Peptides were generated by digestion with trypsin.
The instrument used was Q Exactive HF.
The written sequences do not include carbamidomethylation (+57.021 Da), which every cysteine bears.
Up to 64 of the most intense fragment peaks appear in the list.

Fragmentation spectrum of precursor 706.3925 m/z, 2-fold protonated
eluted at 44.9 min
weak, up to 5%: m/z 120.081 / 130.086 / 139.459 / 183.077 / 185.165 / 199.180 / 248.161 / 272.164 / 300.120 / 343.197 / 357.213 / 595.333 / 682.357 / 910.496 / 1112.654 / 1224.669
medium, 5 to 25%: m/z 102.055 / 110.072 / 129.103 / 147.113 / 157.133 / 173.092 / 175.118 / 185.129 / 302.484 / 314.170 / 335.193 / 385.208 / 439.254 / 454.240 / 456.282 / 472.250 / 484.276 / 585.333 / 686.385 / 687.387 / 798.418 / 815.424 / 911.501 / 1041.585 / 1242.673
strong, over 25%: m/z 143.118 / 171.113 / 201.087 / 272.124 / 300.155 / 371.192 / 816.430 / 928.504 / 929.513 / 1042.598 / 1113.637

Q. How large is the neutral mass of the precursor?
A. The neutral mass is 1410.770 Da, from (m/z − 1.00728) × 2.

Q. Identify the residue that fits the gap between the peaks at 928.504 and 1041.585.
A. That is a gap of 113.081, so it matches leucine or isoleucine (L/I) (residue mass 113.084).

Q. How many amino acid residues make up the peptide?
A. It has 13 residues.

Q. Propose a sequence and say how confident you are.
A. VAEAIIETLHSTK
Estimated probability: 0.99

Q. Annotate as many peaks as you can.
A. {"y1 +K": 147.11, "y2 +T": 248.16, "y3 +S": 335.19, "y4 +H": 472.25, "y5 +L": 585.33, "y6 +T": 686.39, "y7 +E": 815.42, "y8 +I": 928.50, "y9 +I": 1041.59, "b2 +VA": 171.11, "b3 +E": 300.16, "b4 +A": 371.19, "b5 +I": 484.28, "y1-H2O": 129.10, "y1-NH3": 130.09, "y4-H2O": 454.24, "y8-H2O": 910.50, "a2": 143.12, "a3": 272.16, "a4": 343.20, "a5": 456.28, "int(AI-CO)": 157.13, "int(AE-CO)": 173.09, "int(AE-H2O)": 183.08, "int(AI)": 185.13, "int(AE)": 201.09, "int(AEA)": 272.12, "int(EAI)": 314.17, "int(AEAI)": 385.21, "Imm-E": 102.06, "Imm-H": 110.07}

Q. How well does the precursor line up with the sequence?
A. By calculation the m/z is 706.3932, which means an error of -1.0 ppm.

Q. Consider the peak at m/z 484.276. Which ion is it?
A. The annotation at m/z 484.276 is b5, which stands for the first 5 residues (VAEAI), charge 1+.